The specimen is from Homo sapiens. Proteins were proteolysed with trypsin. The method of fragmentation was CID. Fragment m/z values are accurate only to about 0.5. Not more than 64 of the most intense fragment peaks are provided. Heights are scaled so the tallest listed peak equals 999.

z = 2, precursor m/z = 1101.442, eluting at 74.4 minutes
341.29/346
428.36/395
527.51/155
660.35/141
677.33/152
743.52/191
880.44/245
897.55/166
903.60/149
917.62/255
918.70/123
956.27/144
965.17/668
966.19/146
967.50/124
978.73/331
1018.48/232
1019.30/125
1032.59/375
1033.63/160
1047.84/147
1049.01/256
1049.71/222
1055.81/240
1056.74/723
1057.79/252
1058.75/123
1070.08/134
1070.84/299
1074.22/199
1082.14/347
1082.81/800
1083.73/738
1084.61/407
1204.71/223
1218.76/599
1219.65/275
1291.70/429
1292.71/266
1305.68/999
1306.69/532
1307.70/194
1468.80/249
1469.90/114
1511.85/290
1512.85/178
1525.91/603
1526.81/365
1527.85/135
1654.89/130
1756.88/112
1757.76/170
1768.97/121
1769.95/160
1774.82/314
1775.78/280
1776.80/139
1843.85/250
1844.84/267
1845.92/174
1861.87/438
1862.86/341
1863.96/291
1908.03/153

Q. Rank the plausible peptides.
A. C(cam)IC(cam)NEGYSGEDC(pam)SEVSPPK
Estimated probability: 0.90

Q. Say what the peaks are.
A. y3 +PPK (341.29), y4 +S (428.36), y5 +V (527.51), y7 +SE (743.52), y8 +C(pam) (917.62), y9 +D (1032.59), y11 +GE (1218.76), y12 +S (1305.68), y13 +Y (1468.80), y14 +G (1525.91), y15 +E (1654.89), y16 +N (1768.97), y17^2+ +C(cam) (965.17), b5 (677.33), b7 +GY (897.55), b15 (1774.82), b16 +S (1861.87), b5-NH3 (660.35), b7-NH3 (880.44), b8-NH3 (967.50), b15-H2O (1756.88), b15-NH3 (1757.76), b16-H2O (1843.85), y8 isotope (918.70), y9 isotope (1033.63), y11 isotope (1219.65), y12 isotope (1306.69), y13 isotope (1469.90), y14 isotope (1526.81), y16 isotope (1769.95), b15 isotope (1775.78), b16 isotope (1862.86)